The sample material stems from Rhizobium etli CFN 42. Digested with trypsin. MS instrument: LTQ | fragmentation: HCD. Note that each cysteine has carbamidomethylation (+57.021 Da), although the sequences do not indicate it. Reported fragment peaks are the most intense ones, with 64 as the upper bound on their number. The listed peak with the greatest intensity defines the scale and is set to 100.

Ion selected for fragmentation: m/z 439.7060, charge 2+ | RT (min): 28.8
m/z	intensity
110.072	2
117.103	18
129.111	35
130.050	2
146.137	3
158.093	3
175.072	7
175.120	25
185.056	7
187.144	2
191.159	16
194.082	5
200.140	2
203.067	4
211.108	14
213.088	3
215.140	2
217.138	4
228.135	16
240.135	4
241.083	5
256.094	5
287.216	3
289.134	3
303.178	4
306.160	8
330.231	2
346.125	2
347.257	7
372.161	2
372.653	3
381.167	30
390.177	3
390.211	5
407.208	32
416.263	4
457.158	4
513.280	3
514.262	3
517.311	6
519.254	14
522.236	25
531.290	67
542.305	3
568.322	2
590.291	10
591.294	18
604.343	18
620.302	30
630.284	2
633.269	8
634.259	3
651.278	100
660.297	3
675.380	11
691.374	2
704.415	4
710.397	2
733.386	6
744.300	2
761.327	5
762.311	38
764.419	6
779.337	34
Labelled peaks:
  158.093 y1-NH3
  175.120 y1
  200.140 a2
  211.108 b2-NH3
  228.135 b2
  289.134 y2-NH3
  306.160 y2
  346.125 internal EDT
  381.167 y6-H2O++
  407.208 y3
  522.236 y4
  633.269 y5-H2O
  651.278 y5
  761.327 y6-H2O
  762.311 y6-NH3
  779.337 y6
Candidates, best first:
* VQEDTMR (confidence 0.99)
Modified residues: none; Monoisotopic mass: 877.3964 Da; Intensity explained: 48%; Bonds covered: 6 of 6; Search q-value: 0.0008; From protein: Transporter protein, essential for bacteroid development protein (bacA, Q2K5K8); Protein positions: 230-236; Measured neutral mass: 877.397 Da; Order not shown by the fragments: none